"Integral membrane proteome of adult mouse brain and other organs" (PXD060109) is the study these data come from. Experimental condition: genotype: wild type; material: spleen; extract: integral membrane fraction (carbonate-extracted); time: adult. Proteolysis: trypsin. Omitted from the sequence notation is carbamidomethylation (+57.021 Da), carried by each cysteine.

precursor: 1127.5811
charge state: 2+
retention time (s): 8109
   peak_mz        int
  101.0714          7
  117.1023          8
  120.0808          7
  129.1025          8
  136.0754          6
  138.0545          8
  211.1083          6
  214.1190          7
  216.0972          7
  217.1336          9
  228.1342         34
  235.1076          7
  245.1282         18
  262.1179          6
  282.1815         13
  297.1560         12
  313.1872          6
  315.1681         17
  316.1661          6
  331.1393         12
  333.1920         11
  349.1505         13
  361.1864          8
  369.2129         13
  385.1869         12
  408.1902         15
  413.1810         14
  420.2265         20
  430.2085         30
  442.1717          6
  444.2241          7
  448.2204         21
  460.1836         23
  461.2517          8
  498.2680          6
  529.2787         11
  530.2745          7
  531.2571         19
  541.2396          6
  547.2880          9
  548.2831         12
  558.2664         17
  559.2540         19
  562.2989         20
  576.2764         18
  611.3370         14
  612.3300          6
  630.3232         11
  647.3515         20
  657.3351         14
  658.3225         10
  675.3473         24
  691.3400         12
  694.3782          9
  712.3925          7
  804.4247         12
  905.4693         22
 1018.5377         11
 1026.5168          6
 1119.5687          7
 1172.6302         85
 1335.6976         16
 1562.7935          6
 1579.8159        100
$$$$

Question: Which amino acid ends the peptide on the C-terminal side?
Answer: The residue is lysine (K).

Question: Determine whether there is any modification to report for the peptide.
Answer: No modification to report.

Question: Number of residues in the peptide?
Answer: 20 amino acid residues.

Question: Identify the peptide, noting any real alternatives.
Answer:
  VQSFGGVPFYPGITLETWQK, 0.95

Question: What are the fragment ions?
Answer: 461.2517 = y3; 562.2989 = y4; 691.3400 = y5; 804.4247 = y6; 905.4693 = y7; 1172.6302 = y10; 1335.6976 = y11; 1579.8159 = y13; 228.1342 = b2; 315.1681 = b3; 576.2764 = b6; 675.3473 = b7; 129.1025 = y1-18; 1562.7935 = y13-17; 211.1083 = b2-17; 297.1560 = b3-18; 444.2241 = b4-18; 558.2664 = b6-18; 559.2540 = b6-17; 657.3351 = b7-18; 658.3225 = b7-17; 548.2831 = a6; 647.3515 = a7; 214.1190 = GGV internal; 216.0972 = QS internal; 217.1336 = PF-28 internal; 235.1076 = SF internal; 245.1282 = PF internal; 262.1179 = FGG internal; 349.1505 = SFGG internal; 361.1864 = FGGV internal; 369.2129 = PGIT internal; 408.1902 = PFY internal; 611.3370 = PGITLE internal; 101.0714 = Imm-Q; 120.0808 = Imm-F; 136.0754 = Imm-Y

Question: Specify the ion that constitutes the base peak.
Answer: m/z 1579.8159 represents y13, namely the last 13 residues (PFYPGITLETWQK), charge 1+.

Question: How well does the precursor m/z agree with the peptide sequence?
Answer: The calculated m/z is 1127.5808, so the error is +0.3 ppm.

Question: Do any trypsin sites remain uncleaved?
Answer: No.